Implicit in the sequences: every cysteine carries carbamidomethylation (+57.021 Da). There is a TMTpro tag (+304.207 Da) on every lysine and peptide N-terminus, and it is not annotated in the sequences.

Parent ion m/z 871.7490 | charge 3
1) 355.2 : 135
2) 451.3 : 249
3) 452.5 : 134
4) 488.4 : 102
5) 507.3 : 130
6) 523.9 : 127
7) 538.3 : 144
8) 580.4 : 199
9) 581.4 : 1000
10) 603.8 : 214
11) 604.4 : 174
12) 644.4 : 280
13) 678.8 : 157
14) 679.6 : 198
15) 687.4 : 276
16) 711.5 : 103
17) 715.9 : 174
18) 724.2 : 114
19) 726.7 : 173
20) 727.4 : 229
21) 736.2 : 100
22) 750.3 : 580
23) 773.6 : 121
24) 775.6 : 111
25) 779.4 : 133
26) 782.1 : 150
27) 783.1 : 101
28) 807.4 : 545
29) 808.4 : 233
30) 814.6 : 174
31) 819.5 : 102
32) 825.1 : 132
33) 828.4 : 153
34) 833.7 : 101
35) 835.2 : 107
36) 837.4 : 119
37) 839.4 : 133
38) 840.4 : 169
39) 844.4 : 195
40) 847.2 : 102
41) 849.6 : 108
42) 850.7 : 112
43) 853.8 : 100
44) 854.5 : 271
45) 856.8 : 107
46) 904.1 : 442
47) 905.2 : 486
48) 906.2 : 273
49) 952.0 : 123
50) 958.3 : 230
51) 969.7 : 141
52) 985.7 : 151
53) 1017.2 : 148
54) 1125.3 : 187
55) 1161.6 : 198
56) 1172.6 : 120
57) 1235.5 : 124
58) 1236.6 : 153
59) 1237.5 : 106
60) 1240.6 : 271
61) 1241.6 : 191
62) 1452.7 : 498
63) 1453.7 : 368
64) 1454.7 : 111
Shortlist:
- SDHYPAADPDGPVFEMLYER - very strong, 99%
Matched intensity: 43%
Protein: Intermembrane lipid transfer protein VPS13D (VPS13D, Q5THJ4)
Location: 596-615
Residues the ladder does not order: S1-D2, P5-A6, P9-D10, P12-F14, L17-R20
Peak annotations:
m/z 488.4: b6 2+
m/z 507.3: b2
m/z 523.9: b7 2+
m/z 580.4: y4
m/z 581.4: b8 2+
m/z 644.4: b3
m/z 687.4: b10 2+
m/z 715.9: b11 2+
m/z 726.7: y12 2+
m/z 779.4: a4
m/z 807.4: b4
m/z 808.4: b4 13C
m/z 840.4: y6
m/z 904.1: y16 2+
m/z 952.0: b15 2+
m/z 985.7: y17 2+
m/z 1161.6: b8
m/z 1240.6: y10 or b9-H2O
m/z 1452.7: y12
m/z 1453.7: y12 13C

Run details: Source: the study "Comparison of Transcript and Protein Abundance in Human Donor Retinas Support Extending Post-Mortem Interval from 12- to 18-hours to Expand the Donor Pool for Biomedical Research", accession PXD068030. The sample under study is from Homo sapiens. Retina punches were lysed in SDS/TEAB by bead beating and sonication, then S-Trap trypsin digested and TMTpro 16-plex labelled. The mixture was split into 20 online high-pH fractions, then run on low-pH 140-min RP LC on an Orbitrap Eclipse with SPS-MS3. Experimental condition: material: retina (macular punch inferior to fovea); mixed in multiplex: post-mortem interval 12 h and 18 h, 7 donors; fraction: high pH fraction 20% acetonitrile. For digestion, trypsin was used. Which instrument and fragmentation? Orbitrap Eclipse and CID. Fragment tolerance: 0.5 m/z.